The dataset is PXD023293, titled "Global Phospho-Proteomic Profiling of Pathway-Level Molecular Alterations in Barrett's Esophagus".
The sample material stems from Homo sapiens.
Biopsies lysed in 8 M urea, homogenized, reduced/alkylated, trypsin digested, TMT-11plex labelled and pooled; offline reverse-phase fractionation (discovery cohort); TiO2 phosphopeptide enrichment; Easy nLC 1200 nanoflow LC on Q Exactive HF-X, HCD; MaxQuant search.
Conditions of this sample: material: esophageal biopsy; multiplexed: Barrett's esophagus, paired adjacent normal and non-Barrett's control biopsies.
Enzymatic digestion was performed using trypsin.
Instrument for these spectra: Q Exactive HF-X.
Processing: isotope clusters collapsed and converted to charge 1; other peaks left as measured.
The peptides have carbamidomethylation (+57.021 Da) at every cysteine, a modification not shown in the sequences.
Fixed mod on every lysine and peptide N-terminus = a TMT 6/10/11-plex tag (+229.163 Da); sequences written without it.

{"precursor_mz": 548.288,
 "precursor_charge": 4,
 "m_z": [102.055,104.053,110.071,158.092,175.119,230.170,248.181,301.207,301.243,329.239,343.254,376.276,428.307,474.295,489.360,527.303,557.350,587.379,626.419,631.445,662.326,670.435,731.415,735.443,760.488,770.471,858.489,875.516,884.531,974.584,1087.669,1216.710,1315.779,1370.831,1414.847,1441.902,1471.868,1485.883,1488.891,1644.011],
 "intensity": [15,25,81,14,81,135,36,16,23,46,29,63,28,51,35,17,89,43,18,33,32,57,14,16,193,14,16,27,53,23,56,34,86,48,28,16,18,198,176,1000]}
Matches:
#1 IMIMTDQDQDGSHIK | 90%
Mods: only the fixed ones; Calculated monoisotopic mass: 2189.1226 Da; Matched intensity: 17%; Cleavages seen: 7 of 14; Order not shown by the fragments: M4-D10, G11-S12
Fragment annotation: 230.17 (cleaved tag) | 110.07 (Imm-H) | 376.28 (y1) | 474.30 (b2) | 587.38 (b3) | 489.36 (y2) | 343.25 (b1) | 104.05 (Imm-M) | 626.42 (y3) | 770.47 (y5)